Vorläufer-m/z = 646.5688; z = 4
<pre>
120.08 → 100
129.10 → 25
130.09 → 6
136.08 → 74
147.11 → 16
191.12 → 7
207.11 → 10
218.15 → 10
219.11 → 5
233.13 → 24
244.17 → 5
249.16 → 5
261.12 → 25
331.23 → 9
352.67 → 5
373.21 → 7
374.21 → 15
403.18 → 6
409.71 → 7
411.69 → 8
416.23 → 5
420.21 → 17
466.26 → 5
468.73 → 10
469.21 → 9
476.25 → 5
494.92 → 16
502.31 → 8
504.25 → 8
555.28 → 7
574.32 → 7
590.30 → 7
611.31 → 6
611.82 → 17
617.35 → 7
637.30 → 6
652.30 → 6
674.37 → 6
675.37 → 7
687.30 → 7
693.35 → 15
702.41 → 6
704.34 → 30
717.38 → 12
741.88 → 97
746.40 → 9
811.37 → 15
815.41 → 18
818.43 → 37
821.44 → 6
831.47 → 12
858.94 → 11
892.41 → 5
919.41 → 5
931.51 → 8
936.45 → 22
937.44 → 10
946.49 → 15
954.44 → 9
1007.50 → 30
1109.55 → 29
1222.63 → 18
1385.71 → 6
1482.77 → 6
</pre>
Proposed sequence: FAKENNYSFPYLYDEKQDIAK (confidence 99%)
PTMs: none
Molecular formula: C120H171N27O37
Calculated monoisotopic mass: 2582.2329 Da
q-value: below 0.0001
From protein: Alkyl hydroperoxide reductase/ Thiol specific antioxidant/ Mal allergen (Celly_0134, F0RG09)
Stretches of unproven order: F1-A2, K3-E4, Q17-D18
Annotation: Imm-F at 120.08 | y1-18 at 129.10 | y1-17 at 130.09 | Imm-Y at 136.08 | y1 at 147.11 | a2 at 191.12 | y2 at 218.15 | b2 at 219.11 | int PY-28 at 233.13 | int PY at 261.12 | y3 at 331.23 | b6^2 at 352.67 | int PYL at 374.21 | y7^2 at 416.23 | b8-17^2 at 469.21 | b4 at 476.25 | y12^3 at 494.92 | y9^2 at 555.28 | y5 at 574.32 | b5 at 590.30 | y10^2 at 611.82 | int PYLYD at 652.30 | b6-17 at 687.30 | y11^2 at 693.35 | y6 at 702.41 | b6 at 704.34 | y12^2 at 741.88 | y13^2 at 815.41 | y7 at 831.47 | y14^2 at 858.94 | y8 at 946.49 | b8 at 954.44 | y9 at 1109.55 | y10 at 1222.63 | y11 at 1385.71 | y12 at 1482.77

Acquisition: The study's record names Cellulophaga lytica and Pseudosulfitobacter pseudonitzschiae. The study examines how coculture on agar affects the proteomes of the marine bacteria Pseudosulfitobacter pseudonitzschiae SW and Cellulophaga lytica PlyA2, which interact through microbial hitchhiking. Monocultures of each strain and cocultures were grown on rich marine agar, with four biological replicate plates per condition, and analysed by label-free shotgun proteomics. Conditions of this sample: material: cells from agar colonies; medium: RMAR agar (1.2% agar). Proteolysis was carried out with trypsin. Spectra from Orbitrap Exploris 480, fragmentation method HCD.